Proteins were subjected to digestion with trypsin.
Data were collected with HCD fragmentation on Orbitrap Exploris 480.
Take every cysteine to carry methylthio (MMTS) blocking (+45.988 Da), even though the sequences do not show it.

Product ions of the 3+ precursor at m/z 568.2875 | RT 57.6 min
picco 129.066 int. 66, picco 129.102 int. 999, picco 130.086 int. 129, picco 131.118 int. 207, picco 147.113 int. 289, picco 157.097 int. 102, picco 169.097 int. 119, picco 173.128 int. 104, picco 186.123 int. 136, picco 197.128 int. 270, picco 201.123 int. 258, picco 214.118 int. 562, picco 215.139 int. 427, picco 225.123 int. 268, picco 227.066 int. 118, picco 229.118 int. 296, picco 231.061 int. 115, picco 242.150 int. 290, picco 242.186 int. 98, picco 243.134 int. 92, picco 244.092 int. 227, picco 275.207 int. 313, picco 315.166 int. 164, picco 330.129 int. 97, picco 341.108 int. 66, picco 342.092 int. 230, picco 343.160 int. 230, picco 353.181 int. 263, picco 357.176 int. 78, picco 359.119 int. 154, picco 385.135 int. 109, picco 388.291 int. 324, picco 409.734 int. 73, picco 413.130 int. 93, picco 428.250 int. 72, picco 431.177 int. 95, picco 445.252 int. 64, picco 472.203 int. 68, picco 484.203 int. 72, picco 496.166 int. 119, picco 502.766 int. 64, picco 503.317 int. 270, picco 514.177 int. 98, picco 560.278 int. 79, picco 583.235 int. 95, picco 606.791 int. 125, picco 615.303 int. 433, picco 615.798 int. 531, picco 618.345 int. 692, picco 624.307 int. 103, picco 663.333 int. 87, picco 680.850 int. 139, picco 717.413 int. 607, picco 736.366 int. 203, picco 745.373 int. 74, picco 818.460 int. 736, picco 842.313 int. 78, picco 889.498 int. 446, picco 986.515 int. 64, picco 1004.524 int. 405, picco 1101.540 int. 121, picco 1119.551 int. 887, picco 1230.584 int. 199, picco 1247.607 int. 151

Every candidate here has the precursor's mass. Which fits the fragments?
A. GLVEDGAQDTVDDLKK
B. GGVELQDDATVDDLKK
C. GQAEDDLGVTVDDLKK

B = GGVELQDDATVDDLKK.

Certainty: confident, 99%
Peak labels:
147.113 → y1
275.207 → y2
388.291 → y3
503.317 → y4
618.345 → y5
717.413 → y6
818.460 → y7
409.734 → y7++
889.498 → y8
445.252 → y8++
1004.524 → y9
502.766 → y9++
1119.551 → y10
560.278 → y10++
1247.607 → y11
624.307 → y11++
680.850 → y12++
745.373 → y13++
214.118 → b3
343.160 → b4
129.102 → y1-H2O
130.086 → y1-NH3
986.515 → y9-H2O
1101.540 → y10-H2O
1230.584 → y11-NH3
615.303 → y11-H2O++
615.798 → y11-NH3++
736.366 → y13-H2O++
186.123 → a3
315.166 → a4
157.097 → internal GV
173.128 → internal TV-CO
201.123 → internal TV
215.139 → internal EL-CO
225.123 → internal EL-H2O
229.118 → internal VE
231.061 → internal DD
242.150 → internal LQ
242.186 → internal LK
243.134 → internal EL
244.092 → internal QD
330.129 → internal VDD
357.176 → internal LQD
359.119 → internal QDD
431.177 → internal TVDD
472.203 → internal LQDD